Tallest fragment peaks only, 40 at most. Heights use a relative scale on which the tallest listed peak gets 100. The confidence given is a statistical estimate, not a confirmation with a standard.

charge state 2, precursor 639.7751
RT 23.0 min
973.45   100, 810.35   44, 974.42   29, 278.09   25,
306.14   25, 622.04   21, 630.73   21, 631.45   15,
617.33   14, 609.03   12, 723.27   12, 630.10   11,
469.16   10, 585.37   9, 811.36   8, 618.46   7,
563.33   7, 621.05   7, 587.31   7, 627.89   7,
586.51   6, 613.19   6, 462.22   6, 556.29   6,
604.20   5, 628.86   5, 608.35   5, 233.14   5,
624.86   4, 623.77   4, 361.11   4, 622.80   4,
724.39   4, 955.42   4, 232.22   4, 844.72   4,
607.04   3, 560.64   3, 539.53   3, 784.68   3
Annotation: 232.22 y2+ +GR; 361.11 y3+ +E; 462.22 y4+ +T; 563.33 y5+ +T; 723.27 y6+ +C[Carbamidomethyl]; 810.35 y7+ +S; 973.45 y8+ +Y; 306.14 b2+ +[Carbamidomethyl]-TF; 469.16 b3+ +Y; 556.29 b4+ +S; 955.42 y8-H2O+; 278.09 a2+; 630.73 precursor-H2O++; 724.39 y6+ isotope; 811.36 y7+ isotope; 974.42 y8+ isotope
Best hit: [Carbamidomethyl]-TFYSC[Carbamidomethyl]TTEGR, probability 0.75

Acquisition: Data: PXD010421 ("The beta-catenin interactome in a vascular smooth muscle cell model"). The sample material stems from Rattus norvegicus. The sample: strain: A10 (ATCC CRL-1476); material: aortic vascular smooth muscle cells; medium: high glucose DMEM with 10% fetal bovine serum; treatment: rabbit serum control pull-down; extract: immunoprecipitate eluate. Digest: trypsin. How were the spectra acquired? On LTQ Orbitrap Elite, using CID. Low-resolution MS/MS; allow 0.5 m/z on fragment masses.